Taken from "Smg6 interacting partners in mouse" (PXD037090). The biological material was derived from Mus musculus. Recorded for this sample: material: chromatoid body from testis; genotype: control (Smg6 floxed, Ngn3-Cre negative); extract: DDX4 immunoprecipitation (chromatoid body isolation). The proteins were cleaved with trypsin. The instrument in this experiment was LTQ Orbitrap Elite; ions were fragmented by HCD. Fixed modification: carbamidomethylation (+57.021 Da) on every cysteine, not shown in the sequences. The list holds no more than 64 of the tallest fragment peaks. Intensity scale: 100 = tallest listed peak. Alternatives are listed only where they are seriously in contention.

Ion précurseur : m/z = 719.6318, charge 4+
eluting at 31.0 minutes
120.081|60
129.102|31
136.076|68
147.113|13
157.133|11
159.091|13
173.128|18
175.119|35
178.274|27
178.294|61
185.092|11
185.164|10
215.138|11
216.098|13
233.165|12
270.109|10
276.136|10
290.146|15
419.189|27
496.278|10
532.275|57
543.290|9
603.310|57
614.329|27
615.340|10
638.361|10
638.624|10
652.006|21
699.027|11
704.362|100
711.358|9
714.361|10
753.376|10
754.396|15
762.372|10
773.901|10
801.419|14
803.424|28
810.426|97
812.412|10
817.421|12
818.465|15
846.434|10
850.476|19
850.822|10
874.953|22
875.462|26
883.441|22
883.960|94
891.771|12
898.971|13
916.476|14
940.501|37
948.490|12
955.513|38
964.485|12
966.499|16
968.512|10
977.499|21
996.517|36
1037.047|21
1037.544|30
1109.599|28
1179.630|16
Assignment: DKWLAPDGLIFPDRATLYVTAIEDR, probability 98%
Elemental formula: C132H203N33O39; Theoretical neutral mass: 2874.4916 Da; Mass error: +2.3 ppm; Protein's organism: Mus musculus; Neutral mass: 2874.498 Da; Order not fixed by the main ion series: D1-L4, P6-G8, P12-T16
Fragment ions:
m/z 704.362: y6
m/z 810.426: y14++
m/z 883.960: y15++
m/z 136.076: immonium Y
m/z 120.081: immonium F
m/z 603.310: y5
m/z 532.275: y4
m/z 955.513: b17++
m/z 940.501: y16++
m/z 996.517: b9
m/z 175.119: y1
m/z 1037.544: b18++ isotope
m/z 1109.599: b10
m/z 803.424: y7
m/z 614.329: b5
m/z 419.189: y3
m/z 875.462: y15-H2O++ isotope
m/z 874.953: y15-H2O++
m/z 883.441: b8
m/z 1037.047: b18++
m/z 966.499: y8
m/z 290.146: y2
m/z 801.419: y14-H2O++
m/z 898.971: b16++
m/z 159.091: immonium W
m/z 948.490: y8-H2O
m/z 215.138: int TL
m/z 270.109: int PDG
m/z 496.278: int PDGLI
m/z 753.376: y13-NH3++
m/z 543.290: b4